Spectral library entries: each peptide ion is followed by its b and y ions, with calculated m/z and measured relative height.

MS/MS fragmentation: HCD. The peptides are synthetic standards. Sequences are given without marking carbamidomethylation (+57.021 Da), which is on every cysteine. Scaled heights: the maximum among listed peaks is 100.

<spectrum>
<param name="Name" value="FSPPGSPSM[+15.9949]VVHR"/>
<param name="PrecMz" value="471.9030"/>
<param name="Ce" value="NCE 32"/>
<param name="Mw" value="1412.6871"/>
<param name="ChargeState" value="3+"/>
<mzs>1082.541 985.488 928.467 841.435 744.382 657.350 590.301 541.774 510.315 493.248 464.737 421.221 411.246 372.695 329.179 312.178 255.661 235.108 206.127 175.119 156.593</mzs>
<intensities>10 11 5 22 8 7 69 100 31 9 14 32 58 2 5 38 6 24 6 33 4</intensities>
<ion>"y10" "y9" "y8" "y7" "y6" "y5" "y11²⁺" "y10²⁺" "y4" "y9²⁺" "y8²⁺" "y7²⁺" "y3" "y6²⁺" "y5²⁺" "y2" "y4²⁺" "b2" "y3²⁺" "y1" "y2²⁺"</ion>
</spectrum>

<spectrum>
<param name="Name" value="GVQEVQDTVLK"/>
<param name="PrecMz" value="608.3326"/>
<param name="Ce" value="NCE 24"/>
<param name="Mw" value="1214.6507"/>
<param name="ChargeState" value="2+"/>
<mzs>1069.552 1059.568 956.468 931.509 857.400 802.467 756.352 703.398 641.325 579.822 575.340 530.288 513.267 460.313 414.198 401.737 359.265 352.203 285.156 260.197 157.097 147.113</mzs>
<intensities>3 23 2 55 1 38 1 56 3 3 24 100 22 9 29 7 5 2 35 13 25 13</intensities>
<ion>"b10" "y9" "b9" "y8" "b8" "y7" "b7" "y6" "b6" "y10²⁺" "y5" "y9²⁺" "b5" "y4" "b4" "y7²⁺" "y3" "y6²⁺" "b3" "y2" "b2" "y1"</ion>
</spectrum>

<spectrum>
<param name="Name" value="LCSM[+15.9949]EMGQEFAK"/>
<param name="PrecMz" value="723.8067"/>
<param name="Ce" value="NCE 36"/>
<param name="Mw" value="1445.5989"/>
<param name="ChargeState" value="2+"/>
<mzs>1173.491 1086.459 939.424 810.381 679.341 622.320 494.261 365.218 361.154 274.122 218.150 147.113</mzs>
<intensities>22 12 59 68 100 11 44 57 13 59 44 47</intensities>
<ion>"y10" "y9" "y8" "y7" "y6" "y5" "y4" "y3" "b3" "b2" "y2" "y1"</ion>
</spectrum>

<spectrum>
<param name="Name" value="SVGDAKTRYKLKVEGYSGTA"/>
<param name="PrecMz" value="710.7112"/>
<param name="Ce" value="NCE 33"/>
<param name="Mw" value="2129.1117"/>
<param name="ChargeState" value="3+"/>
<mzs>1219.679 1106.595 1022.047 1021.039 978.500 972.513 970.515 944.002 942.005 911.447 898.489 886.489 850.970 816.957 815.437 788.446 786.923 723.925 684.284 674.391 610.343 558.288 553.801 498.219 430.193 408.222 359.156 335.156 248.124 244.129 191.103 187.108</mzs>
<intensities>7 8 7 9 6 100 50 7 32 13 40 24 7 17 6 18 5 19 4 8 9 2 8 3 6 4 13 5 11 11 79 98</intensities>
<ion>"b11" "b10" "y19²⁺" "b19²⁺" "b9" "y18²⁺" "b18²⁺" "y17²⁺" "b17²⁺" "y9" "b16²⁺" "y16²⁺" "y15²⁺" "b15²⁺" "b8" "b14²⁺" "y14²⁺" "b13²⁺" "y7" "b12²⁺" "b11²⁺" "b6" "b10²⁺" "y5" "b5" "b8²⁺" "b4" "y4" "y3" "b3" "y2" "b2"</ion>
</spectrum>